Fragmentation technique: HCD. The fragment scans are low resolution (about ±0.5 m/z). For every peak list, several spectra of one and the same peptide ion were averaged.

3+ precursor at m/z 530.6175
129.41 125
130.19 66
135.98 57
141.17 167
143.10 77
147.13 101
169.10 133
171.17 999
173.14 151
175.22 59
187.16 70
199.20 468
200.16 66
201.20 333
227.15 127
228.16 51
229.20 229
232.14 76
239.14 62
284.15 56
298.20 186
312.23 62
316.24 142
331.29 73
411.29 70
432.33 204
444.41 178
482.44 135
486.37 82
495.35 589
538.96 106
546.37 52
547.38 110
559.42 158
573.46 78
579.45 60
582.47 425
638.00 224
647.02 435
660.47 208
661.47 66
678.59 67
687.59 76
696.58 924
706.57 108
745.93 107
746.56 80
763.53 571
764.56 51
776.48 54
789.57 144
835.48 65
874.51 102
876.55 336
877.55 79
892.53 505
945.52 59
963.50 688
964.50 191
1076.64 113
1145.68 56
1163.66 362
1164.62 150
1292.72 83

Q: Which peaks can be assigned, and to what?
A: 147.13: y1+ +K; 432.33: y3+ +RE; 547.38: y4+ +D; 660.47: y5+ +L; 789.57: y6+ +E; 876.55: y7+ +S; 963.50: y8+ +S; 482.44: y8++; 1076.64: y9+ +L; 538.96: y9++; 1163.66: y10+ +S; 582.47: y10++; 1292.72: y11+ +E; 647.02: y11++; 696.58: y12++ +V; 745.93: y13++ +V; 199.20: b2+ +VV; 298.20: b3+ +V; 945.52: y8-H2O+; 1145.68: y10-H2O+; 573.46: y10-H2O++; 638.00: y11-H2O++; 687.59: y12-H2O++; 171.17: a2+; 486.37: a5+; 661.47: y5+ M+1; 877.55: y7+ M+1; 964.50: y8+ M+1; 1164.62: y10+ M+1

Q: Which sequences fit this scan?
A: VVVESLSSELDREK, probability 0.99

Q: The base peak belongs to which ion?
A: m/z 171.17: a2+, the first 2 residues (VV), charge 1+, minus CO.